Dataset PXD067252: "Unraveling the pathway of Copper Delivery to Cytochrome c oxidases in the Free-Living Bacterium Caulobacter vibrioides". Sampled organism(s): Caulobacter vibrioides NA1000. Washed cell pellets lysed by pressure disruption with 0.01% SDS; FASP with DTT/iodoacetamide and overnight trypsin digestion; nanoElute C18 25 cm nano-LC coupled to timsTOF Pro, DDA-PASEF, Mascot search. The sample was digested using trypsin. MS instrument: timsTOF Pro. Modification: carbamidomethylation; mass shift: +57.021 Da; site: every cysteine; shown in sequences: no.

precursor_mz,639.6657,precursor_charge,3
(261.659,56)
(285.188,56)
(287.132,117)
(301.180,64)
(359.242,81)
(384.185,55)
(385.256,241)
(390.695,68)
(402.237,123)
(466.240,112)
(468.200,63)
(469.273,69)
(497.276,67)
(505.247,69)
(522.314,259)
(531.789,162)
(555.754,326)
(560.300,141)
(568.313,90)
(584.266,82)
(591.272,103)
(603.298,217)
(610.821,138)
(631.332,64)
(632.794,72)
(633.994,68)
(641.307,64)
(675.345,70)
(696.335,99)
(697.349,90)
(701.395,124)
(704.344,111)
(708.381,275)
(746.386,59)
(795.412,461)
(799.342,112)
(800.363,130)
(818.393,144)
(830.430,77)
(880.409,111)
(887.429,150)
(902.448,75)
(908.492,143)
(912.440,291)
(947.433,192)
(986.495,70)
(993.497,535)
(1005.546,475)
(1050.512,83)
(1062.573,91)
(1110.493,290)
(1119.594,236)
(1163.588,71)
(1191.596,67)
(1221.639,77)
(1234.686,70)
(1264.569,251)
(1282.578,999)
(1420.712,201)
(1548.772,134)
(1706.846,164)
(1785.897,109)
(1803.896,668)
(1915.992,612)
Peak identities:
y(3) 385.26
y(4) 522.31
y(4) 2+ 261.66
y(6) 708.38
y(7) 795.41
y(8) 908.49
y(9) 1005.55
y(10) 1062.57
y(10) 2+ 531.79
y(11) 1119.59
y(11) 2+ 560.30
y(12) 2+ 610.82
y(13) 2+ 675.35
y(14) 1420.71
y(15) 2+ 746.39
y(16) 1548.77
y(18) 1706.85
y(19) 1803.90
y(19) 2+ 902.45
b(6) 497.28
b(7) 568.31
b(8) 697.35
b(11) 912.44
y(19)-H2O 1785.90
b(14)-H2O 1191.60
parent-NH3 3+ 633.99
int. PSAGA 384.19
Call: LPSAGAAETGGPLSGEHPLR [0.99]
Backbone bonds with an ion: 15 of 19
Source protein: histidine kinase (CCNA_00760, A0A0H3C5H6)
Species: Caulobacter vibrioides
Residues the ladder does not order: S3-A4, G15-E16, P18-R20